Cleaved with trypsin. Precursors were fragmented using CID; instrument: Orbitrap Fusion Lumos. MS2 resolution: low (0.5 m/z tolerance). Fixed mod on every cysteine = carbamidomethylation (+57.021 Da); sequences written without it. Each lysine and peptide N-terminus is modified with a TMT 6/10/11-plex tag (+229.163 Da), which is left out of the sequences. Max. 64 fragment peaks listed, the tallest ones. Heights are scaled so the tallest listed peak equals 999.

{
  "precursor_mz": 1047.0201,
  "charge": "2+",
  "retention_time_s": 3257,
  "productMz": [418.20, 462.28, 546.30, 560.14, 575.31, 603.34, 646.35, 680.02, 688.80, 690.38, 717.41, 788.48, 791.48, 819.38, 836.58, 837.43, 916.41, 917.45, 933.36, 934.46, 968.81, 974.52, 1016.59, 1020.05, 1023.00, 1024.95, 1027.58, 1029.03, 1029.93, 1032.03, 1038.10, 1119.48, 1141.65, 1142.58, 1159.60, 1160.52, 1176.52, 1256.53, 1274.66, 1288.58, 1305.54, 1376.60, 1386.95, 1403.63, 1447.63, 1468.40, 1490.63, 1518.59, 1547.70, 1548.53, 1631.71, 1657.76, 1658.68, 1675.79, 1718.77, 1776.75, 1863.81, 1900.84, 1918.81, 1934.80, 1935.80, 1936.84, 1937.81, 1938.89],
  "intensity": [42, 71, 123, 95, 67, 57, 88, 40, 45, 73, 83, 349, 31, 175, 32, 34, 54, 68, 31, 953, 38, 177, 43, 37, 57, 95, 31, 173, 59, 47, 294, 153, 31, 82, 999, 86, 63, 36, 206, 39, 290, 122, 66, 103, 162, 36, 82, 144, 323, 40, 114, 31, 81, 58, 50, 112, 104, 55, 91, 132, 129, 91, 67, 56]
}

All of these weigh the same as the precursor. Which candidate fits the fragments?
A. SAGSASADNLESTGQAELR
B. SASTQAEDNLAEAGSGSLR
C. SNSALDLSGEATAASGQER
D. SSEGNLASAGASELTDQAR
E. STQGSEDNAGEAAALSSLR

Choose E, STQGSEDNAGEAAALSSLR.

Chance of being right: 99%
Peak assignments: [(418.20, "b2+"), (462.28, "y4+"), (546.30, "b3+"), (603.34, "b4+"), (646.35, "y6+"), (690.38, "b5+"), (717.41, "y7+"), (788.48, "y8+"), (791.48, "a6+"), (819.38, "b6+"), (916.41, "b7-H2O+"), (934.46, "b7+"), (974.52, "y10+"), (1027.58, "y11-H2O+"), (1038.10, "precursor-H2O++"), (1119.48, "b9+"), (1141.65, "y12-H2O+"), (1142.58, "y12-NH3+"), (1159.60, "y12+"), (1160.52, "y12+ M+1"), (1176.52, "b10+"), (1256.53, "y13-H2O+"), (1274.66, "y13+"), (1288.58, "b11-NH3+"), (1305.54, "b11+"), (1376.60, "b12+"), (1403.63, "y14+"), (1447.63, "b13+"), (1490.63, "y15+"), (1518.59, "b14+"), (1547.70, "y16+"), (1548.53, "y16+ M+1"), (1631.71, "b15+"), (1657.76, "y17-H2O+"), (1658.68, "y17-NH3+"), (1675.79, "y17+"), (1718.77, "b16+"), (1776.75, "y18+"), (1900.84, "b18-H2O+"), (1918.81, "b18+")]